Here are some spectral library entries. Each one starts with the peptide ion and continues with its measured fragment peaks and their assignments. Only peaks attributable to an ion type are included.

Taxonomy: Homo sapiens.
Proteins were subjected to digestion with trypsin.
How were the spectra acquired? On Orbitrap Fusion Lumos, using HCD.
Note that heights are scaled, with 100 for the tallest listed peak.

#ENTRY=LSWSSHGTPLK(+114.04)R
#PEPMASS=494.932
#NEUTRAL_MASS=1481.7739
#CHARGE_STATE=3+
Product m/z | RelativeIntensity | Ion
159.091 | 23 | imm(W)
173.128 | 46 | a2
175.118 | 18 | y1
201.123 | 21 | b2
225.097 | 7 | int SH
246.123 | 13 | int SW-CO
274.118 | 14 | int SW
314.200 | 14 | y4 2+
369.153 | 6 | int SSHG
417.259 | 6 | y2
461.765 | 36 | y7 2+
505.284 | 21 | y8 2+
539.793 | 9 | y9-H2O 2+
548.800 | 34 | y9 2+
627.395 | 64 | y4
632.827 | 15 | y10-H2O 2+
633.328 | 27 | y10-NH3 2+
641.838 | 65 | y10 2+
676.347 | 26 | y11-H2O 2+
685.354 | 100 | y11 2+
728.442 | 18 | y5
785.464 | 77 | y6
838.393 | 6 | b8-H2O
922.522 | 22 | y7
1009.552 | 15 | y8
1096.585 | 16 | y9
END
Match confidence: firm